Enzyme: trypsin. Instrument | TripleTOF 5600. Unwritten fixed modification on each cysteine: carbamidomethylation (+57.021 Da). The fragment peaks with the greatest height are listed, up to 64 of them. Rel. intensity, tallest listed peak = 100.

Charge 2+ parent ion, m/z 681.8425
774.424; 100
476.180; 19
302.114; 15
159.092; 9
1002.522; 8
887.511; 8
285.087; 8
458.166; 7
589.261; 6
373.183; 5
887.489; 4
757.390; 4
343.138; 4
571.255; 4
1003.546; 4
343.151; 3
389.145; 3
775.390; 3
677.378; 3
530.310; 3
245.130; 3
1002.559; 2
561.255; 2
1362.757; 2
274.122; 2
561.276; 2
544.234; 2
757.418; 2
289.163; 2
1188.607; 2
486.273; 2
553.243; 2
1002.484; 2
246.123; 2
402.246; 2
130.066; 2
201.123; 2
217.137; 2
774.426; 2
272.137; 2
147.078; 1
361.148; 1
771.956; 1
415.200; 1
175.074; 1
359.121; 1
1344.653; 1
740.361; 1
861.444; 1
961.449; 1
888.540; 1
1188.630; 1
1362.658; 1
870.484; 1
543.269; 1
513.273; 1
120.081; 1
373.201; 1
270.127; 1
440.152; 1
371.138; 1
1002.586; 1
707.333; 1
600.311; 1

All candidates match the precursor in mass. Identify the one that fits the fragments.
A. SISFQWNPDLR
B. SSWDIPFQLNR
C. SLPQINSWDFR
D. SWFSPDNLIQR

SSWDIPFQLNR (B).

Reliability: secure, 99%
Explained peaks: {"F immonium": 120.081, "a2": 147.078, "W immonium": 159.092, "b2": 175.074, "y2-NH3": 272.137, "y2": 289.163, "b3-H2O": 343.138, "b3": 361.148, "internal SWD-H2O": 371.138, "internal SWD": 389.145, "y3": 402.246, "internal WDI": 415.200, "b4-H2O": 458.166, "b4": 476.180, "internal IPFQ": 486.273, "y4-NH3": 513.273, "y4": 530.310, "b5-H2O": 571.255, "b5": 589.261, "internal PFQLN": 600.311, "y5": 677.378, "y6-NH3": 757.390, "y6": 774.426, "y7-NH3": 870.484, "y7": 887.511, "b8": 961.449, "y8": 1002.522, "y9": 1188.607}